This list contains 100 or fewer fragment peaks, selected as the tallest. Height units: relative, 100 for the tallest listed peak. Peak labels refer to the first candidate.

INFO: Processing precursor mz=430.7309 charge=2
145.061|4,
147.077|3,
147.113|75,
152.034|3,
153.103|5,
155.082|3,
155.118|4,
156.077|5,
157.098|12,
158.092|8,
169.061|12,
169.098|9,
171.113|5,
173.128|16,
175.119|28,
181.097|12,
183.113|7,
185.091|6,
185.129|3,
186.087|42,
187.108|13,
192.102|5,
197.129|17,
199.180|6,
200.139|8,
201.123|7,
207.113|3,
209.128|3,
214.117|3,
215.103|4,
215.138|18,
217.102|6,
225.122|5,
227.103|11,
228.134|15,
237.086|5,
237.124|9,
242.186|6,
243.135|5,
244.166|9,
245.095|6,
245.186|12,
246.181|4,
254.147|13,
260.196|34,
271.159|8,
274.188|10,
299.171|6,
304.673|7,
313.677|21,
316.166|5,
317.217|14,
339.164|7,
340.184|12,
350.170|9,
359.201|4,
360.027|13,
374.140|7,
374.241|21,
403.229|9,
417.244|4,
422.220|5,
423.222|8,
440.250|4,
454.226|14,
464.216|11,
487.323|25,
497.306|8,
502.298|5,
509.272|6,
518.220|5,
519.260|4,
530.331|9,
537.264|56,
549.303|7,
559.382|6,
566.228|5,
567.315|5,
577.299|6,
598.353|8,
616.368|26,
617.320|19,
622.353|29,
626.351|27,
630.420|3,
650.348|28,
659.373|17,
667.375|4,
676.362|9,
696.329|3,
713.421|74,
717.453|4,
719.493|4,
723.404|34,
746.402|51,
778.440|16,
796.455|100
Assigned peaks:
147.113  y1
260.196  y2
374.241  y3
487.323  y4
244.166  y4^2
616.368  y5
713.421  y6
245.095  b2
374.140  b3
242.186  y2-H2O
598.353  y5-H2O
181.097  b2-CH4SO
423.222  b4-CH4SO
537.264  b5-CH4SO
650.348  b6-CH4SO
217.102  a2
422.220  precursor-NH3^2
340.184  internal PEI
567.315  internal PEINI
Candidates, best first:
#1 M[Oxidation]PEINIK: 99%
Modified residues: oxidation on M1; Formula: C37H65N9O12S; Explained intensity: 33%; Backbone bonds with an ion: 6 of 6; Order taken from the database: none

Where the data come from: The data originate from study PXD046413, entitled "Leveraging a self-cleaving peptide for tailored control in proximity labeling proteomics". The sample under study is from Homo sapiens. Conditions of this sample: material: cells; extract: streptavidin pull-down of biotinylated proteins. The proteins underwent trypsin digestion. Instrument: Q Exactive HF. Fragment m/z values are singly charged equivalents where a charge could be assigned, and as recorded otherwise.